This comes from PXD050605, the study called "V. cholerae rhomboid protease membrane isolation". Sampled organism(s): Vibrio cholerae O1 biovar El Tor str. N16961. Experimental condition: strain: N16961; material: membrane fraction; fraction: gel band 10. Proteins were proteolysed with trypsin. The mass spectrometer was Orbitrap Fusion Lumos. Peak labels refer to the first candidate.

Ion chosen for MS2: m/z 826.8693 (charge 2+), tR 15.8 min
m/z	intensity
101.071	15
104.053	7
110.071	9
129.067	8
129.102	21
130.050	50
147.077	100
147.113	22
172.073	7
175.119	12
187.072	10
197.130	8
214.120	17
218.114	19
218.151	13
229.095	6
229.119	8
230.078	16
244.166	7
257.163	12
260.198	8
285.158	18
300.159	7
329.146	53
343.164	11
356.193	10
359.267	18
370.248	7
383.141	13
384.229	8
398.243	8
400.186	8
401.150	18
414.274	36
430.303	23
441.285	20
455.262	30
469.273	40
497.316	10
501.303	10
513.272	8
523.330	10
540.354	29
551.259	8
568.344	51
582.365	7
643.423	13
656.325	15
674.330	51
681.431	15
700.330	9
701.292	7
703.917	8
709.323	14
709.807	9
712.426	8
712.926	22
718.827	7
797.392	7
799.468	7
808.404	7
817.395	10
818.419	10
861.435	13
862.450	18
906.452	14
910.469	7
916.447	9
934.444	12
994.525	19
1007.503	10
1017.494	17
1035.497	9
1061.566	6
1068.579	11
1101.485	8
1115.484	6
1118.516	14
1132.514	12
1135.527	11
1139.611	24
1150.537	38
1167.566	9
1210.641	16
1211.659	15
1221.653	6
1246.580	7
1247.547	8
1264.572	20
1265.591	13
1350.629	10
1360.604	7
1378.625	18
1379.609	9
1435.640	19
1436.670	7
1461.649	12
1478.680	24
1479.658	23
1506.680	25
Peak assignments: 147.077 -> y1+, 218.114 -> y2+, 1135.527 -> y10+, 187.072 -> b2+, 674.330 -> b6+, 934.444 -> b8+, 1035.497 -> b9+, 1150.537 -> b10+, 1264.572 -> b11+, 1378.625 -> b12+, 1435.640 -> b13+, 1506.680 -> b14+, 129.067 -> y1-H2O+, 130.050 -> y1-NH3+, 701.292 -> y7-H2O+, 401.150 -> b4-H2O+, 656.325 -> b6-H2O+, 916.447 -> b8-H2O+, 1017.494 -> b9-H2O+, 1132.514 -> b10-H2O+, 1246.580 -> b11-H2O+, 1247.547 -> b11-NH3+, 1360.604 -> b12-H2O+, 709.323 -> b13-H2O++, 709.807 -> b13-NH3++, 906.452 -> a8+, 1007.503 -> a9+, 1478.680 -> a14+, 101.071 -> Q immonium, 104.053 -> M immonium
Likeliest peptide: EGMTVRPYTDNNGAQ (confidence 0.99)
Mass error: -1.2 ppm; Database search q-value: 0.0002; Protein match: Periplasmic linker protein, putative (VC_1756, Q9KR86); Residues: 350-364; Protein's organism: Vibrio cholerae; Measured neutral mass: 1651.724 Da; Order taken from the database: E1-G2, M3-V5, P7-Y8